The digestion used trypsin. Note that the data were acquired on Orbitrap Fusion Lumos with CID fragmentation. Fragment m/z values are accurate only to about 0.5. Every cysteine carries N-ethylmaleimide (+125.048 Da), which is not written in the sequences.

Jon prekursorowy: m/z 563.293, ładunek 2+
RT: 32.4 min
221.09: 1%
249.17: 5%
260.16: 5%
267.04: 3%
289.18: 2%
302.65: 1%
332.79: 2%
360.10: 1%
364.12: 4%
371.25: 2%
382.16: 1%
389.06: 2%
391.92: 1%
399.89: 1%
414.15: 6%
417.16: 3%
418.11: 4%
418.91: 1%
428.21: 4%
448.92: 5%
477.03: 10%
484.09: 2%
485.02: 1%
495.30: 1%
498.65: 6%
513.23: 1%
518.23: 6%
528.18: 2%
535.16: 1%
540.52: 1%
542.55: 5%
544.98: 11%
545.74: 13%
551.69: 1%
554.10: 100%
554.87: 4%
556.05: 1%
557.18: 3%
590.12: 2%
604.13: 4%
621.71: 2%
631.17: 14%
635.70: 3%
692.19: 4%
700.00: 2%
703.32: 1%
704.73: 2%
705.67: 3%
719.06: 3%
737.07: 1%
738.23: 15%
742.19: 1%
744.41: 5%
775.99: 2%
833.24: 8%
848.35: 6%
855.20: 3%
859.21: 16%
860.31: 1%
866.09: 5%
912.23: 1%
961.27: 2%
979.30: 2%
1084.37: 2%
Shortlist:
1) EHDILEEIK (prob. 99%)
Modifications: none; Monoisotopic mass: 1124.5714 Da; Matched intensity: 57%; Cleavages seen: 7 of 8; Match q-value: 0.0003
Peak labels:
249.17 b2-H2O
260.16 y2
267.04 b2
371.25 y3-H2O
477.03 b4-H2O
498.65 y8++
518.23 y4
554.10 precursor-H2O++
590.12 b5-H2O
631.17 y5
744.41 y6
848.35 b7-H2O
859.21 y7
860.31 y7 iso1
866.09 b7
961.27 b8-H2O
979.30 b8